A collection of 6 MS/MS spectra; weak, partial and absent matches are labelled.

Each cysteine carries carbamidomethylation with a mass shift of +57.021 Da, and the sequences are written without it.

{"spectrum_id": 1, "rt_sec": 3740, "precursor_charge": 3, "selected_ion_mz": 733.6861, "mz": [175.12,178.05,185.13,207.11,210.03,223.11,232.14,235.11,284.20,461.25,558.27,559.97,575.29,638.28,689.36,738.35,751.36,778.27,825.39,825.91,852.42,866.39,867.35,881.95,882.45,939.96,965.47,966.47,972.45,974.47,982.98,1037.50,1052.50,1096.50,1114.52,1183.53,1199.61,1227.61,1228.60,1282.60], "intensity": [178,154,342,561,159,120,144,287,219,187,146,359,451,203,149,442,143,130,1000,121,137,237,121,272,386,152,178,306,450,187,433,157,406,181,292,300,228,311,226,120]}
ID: AYSDLSRAYSLFSYNTQGR 99%
PTMs: none | Formula: C97H143N27O32 | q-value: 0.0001 | Organism: Homo sapiens
Peak labels:
175.12,y1
232.14,y2
461.25,y4
575.29,y5
738.35,y6
825.39,y7
972.45,y8
881.95,y15 2+
982.98,y17 2+
235.11,b2
1114.52,b10
558.27,y5-NH3
1096.50,b10-H2O
207.11,a2
882.45,y15 2+ isotope

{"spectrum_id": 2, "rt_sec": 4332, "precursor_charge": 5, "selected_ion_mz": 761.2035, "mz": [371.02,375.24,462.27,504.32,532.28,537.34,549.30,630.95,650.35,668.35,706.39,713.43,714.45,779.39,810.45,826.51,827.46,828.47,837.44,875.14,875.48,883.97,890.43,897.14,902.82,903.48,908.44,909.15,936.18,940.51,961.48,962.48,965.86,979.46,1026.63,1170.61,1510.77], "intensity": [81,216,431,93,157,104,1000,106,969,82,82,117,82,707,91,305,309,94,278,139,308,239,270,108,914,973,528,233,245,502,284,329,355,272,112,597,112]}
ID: RLGPISADSTTAPLEKELPPHLGELTVAEETSSSLR 90%
PTMs: none | Formula: C164H273N45O58 | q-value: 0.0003 | Organism: Homo sapiens
Peak labels:
375.24,y3
462.27,y4
549.30,y5
650.35,y6
779.39,y7
908.44,y8
979.46,y9
537.34,b5
810.45,b8
1170.61,b12
883.97,b17 2+
940.51,b18 2+
837.44,b24 3+
875.14,b25 3+
532.28,y5-NH3
890.43,y8-H2O
875.48,b25 3+ isotope

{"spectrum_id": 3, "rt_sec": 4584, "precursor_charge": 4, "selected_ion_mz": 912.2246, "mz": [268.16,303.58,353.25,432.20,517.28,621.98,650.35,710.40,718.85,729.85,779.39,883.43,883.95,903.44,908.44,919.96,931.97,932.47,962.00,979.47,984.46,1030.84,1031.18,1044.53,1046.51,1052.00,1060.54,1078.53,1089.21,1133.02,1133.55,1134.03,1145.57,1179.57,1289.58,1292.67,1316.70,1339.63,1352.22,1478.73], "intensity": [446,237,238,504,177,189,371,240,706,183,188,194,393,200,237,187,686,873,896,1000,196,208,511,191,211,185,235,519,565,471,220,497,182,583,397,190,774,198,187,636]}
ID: LGPISADSTTAPLEKELPPHLGELTVAEETSSSLR 90%
PTMs: none | Formula: C158H261N41O57 | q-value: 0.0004 | Organism: Homo sapiens
Peak labels:
650.35,y6
779.39,y7
908.44,y8
979.47,y9
1078.53,y10
1179.57,y11
1292.67,y12
1478.73,y14
962.00,y18 2+
1316.70,y24 2+
1352.22,y25 2+
1089.21,y31 3+
883.95,y34 4+
268.16,b3
1060.54,y10-H2O
710.40,internal PLEKEL

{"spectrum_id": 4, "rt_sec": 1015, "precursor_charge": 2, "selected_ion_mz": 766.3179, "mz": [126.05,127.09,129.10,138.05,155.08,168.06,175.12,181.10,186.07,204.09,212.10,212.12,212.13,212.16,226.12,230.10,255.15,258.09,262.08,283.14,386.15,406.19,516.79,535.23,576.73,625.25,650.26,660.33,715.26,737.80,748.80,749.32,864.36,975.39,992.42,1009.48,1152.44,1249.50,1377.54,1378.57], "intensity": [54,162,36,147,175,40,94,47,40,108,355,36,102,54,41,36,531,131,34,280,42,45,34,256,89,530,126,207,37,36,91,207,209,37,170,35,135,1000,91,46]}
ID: GPGAPCQDVDECAR 99%
PTMs: only the fixed ones | Formula: C59H94N20O24S2 | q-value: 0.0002 | Organism: Homo sapiens
Peak labels:
175.12,y1
406.19,y3
535.23,y4
650.26,y5
749.32,y6
864.36,y7
992.42,y8
1152.44,y9
576.73,y9 2+
1249.50,y10
625.25,y10 2+
1377.54,y12
737.80,y13 2+
155.08,b2
212.10,b3
283.14,b4
975.39,y8-NH3
127.09,a2
255.15,a4
226.12,internal PGA
230.10,internal PC-CO
258.09,internal PC
386.15,internal PCQ

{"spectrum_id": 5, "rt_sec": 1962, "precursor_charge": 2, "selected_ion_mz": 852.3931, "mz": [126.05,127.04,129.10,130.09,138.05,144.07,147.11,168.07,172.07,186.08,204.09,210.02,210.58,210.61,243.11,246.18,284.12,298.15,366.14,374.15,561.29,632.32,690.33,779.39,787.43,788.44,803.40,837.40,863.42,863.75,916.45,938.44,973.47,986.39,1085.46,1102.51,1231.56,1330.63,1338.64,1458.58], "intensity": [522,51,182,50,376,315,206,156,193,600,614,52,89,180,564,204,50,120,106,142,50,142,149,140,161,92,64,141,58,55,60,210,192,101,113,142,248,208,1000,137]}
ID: GNAMVEEGHFAAEDVK 90%
PTMs: none | Formula: C72H110N20O26S | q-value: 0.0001 | Organism: Homo sapiens
Peak labels:
147.11,y1
246.18,y2
561.29,y5
632.32,y6
779.39,y7
916.45,y8
973.47,y9
1102.51,y10
1231.56,y11
1330.63,y12
172.07,b2
243.11,b3
374.15,b4
1458.58,b14
129.10,y1-H2O
130.09,y1-NH3

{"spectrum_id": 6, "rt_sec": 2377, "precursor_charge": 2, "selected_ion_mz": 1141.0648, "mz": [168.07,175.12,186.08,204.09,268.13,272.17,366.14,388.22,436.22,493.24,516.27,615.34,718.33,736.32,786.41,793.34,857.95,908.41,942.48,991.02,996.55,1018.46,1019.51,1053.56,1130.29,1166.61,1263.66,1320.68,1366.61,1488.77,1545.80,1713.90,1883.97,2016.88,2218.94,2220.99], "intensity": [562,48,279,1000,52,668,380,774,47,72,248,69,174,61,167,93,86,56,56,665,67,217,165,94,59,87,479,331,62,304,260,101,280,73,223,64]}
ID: ANKYDGSGQIAM(+15.99)TTNLLSQPR 60%
Peak labels:
175.12,y1
272.17,y2
1488.77,y13
1545.80,y14
736.32,b7
793.34,b8

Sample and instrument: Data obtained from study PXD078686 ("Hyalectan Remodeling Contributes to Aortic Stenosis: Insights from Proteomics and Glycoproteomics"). Sample source (organism): Homo sapiens. The sample was digested using trypsin. Run on Q Exactive HF, fragmented with HCD.